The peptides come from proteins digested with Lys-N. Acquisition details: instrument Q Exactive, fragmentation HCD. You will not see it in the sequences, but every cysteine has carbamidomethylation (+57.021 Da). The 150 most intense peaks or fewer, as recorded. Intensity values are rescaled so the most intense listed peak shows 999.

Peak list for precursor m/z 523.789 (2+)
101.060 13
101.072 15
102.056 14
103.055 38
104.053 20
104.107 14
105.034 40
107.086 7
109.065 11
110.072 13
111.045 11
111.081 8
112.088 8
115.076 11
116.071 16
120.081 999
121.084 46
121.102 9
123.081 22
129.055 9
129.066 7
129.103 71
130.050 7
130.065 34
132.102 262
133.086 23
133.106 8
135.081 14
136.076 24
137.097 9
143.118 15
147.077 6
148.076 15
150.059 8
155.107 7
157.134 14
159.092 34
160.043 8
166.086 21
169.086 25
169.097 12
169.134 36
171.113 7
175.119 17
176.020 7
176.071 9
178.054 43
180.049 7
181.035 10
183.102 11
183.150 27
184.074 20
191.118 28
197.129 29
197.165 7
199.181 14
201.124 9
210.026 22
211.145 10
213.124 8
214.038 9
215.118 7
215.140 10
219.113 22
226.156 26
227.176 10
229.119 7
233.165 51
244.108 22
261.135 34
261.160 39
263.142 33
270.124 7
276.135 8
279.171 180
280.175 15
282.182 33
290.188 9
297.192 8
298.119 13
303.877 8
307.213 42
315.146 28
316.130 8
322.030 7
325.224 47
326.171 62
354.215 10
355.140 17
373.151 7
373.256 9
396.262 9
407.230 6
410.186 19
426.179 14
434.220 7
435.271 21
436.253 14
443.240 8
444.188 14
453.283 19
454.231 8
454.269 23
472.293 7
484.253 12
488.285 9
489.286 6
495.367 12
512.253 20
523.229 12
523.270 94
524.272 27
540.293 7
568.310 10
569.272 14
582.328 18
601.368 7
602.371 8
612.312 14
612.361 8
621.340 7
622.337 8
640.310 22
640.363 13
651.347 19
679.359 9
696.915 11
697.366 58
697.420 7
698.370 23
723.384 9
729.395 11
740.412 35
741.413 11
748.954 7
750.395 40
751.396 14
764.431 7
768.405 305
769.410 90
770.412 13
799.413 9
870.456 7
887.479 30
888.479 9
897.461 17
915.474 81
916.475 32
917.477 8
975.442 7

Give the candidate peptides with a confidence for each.
KPVEWGAFL
Est. probability: 0.99

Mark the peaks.
y1 132.102, y2 279.171, y4 407.230, b2 226.156, b3 325.224, b4 454.269, b6 697.366, b7 768.405, b8 915.474, y2-H2O 261.160, b3-H2O 307.213, b4-H2O 436.253, b5-H2O 622.337, b6-H2O 679.359, b7-H2O 750.395, b8-H2O 897.461, a7 740.412, a8 887.479, GA-CO internal 101.072, GA internal 129.066, PV-CO internal 169.134, AF-CO internal 191.118, PV internal 197.129, VE-CO internal 201.124, AF internal 219.113, VE internal 229.119, WG internal 244.108, GAF internal 276.135, EW-H2O internal 298.119, WGA internal 315.146, EW internal 316.130, PVE internal 326.171, EWG-H2O internal 355.140, EWG internal 373.151, EWGA internal 444.188, PVEW internal 512.253, PVEWG internal 569.272, PVEWGA internal 640.310, imm(E) 102.056, imm(F) 120.081, imm(W) 159.092, imm(F) 13C 121.084, y1 13C 133.106, y2 13C 280.175, b6 13C 698.370, a7 13C 741.413, b7-H2O 13C 751.396, b7 13C 769.410, b7 13C2 770.412, a8 13C 888.479, b8 13C 916.475, b8 13C2 917.477

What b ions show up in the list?
b2, b3, b4, b6, b7 and b8.